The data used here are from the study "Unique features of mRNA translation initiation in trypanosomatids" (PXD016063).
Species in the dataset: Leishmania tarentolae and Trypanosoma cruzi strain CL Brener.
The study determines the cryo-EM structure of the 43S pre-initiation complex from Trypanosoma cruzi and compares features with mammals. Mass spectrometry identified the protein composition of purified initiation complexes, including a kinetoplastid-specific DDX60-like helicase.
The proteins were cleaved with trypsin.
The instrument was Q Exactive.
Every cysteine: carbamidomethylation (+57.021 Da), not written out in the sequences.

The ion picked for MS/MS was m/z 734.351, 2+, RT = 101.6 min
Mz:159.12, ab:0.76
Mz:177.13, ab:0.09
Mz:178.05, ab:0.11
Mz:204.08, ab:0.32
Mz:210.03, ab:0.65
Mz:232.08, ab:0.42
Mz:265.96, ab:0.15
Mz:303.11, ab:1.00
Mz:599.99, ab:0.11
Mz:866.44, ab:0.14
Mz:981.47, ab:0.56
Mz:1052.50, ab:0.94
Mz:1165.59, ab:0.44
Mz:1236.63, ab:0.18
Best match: CAALADMASTISTR, probability 0.90
Modifications: only the fixed ones
Molecular formula: C58H102N18O22S2
Calculated monoisotopic mass: 1466.6857 Da
Explained intensity: 68%
Bonds covered: 5 of 13
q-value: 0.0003
Order not fixed by the main ion series: C1-A2, M7-R14
Peak identities:
| m/z | ion |
|---|---|
| 204.08 | a2 |
| 232.08 | b2 |
| 303.11 | b3 |
| 866.44 | y8 |
| 981.47 | y9 |
| 1052.50 | y10 |
| 1165.59 | y11 |
| 1236.63 | y12 |